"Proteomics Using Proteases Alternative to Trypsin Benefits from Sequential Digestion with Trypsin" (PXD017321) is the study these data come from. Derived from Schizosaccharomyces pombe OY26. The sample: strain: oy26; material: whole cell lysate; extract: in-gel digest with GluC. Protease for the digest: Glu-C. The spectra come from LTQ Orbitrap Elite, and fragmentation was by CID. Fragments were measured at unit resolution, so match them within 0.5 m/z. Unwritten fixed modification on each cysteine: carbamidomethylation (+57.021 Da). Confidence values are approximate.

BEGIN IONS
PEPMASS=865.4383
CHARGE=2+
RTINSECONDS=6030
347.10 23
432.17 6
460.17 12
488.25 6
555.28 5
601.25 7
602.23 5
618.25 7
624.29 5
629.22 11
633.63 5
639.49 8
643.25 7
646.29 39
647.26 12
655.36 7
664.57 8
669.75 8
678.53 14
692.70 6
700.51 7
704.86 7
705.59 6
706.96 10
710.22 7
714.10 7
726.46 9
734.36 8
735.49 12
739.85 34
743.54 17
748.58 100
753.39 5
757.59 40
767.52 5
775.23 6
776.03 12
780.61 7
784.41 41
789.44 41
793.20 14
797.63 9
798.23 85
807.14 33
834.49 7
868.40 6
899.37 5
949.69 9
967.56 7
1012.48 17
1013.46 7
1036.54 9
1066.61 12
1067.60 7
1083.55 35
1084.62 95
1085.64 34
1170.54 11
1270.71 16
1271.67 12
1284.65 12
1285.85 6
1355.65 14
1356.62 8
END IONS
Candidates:
#1 CADLWPRIASNAGTVV 0.99
Modified residues: only the fixed ones; Elemental formula: C75H120N22O23S; Monoisotopic mass: 1728.8617 Da; Matched intensity: 46%; Protein match: Large ribosomal subunit protein uL14A (rpl2301, P0CT60); Residues: 124-139; Protein's organism: Schizosaccharomyces pombe; Observed mass: 1728.862 Da
Explained peaks: b3 (347.10) | a4 (432.17) | b4 (460.17) | a5 (618.25) | b5-NH3 or y7-H2O (629.22) | b5 (646.29) | b12^2+ (678.53) | y8-H2O (700.51) | b13^2+ (706.96) | b14^2+ (757.59) | b15^2+ (807.14) | b7 (899.37) | b8 (1012.48) | b8 iso1 (1013.46) | y11-H2O or b9-NH3 (1066.61) | b9 (1083.55) | y11 (1084.62) | y11 iso1 (1085.64) | b10 (1170.54) | y12 (1270.71) | y12 iso1 (1271.67) | b11 (1284.65) | b12 (1355.65) | b12 iso1 (1356.62)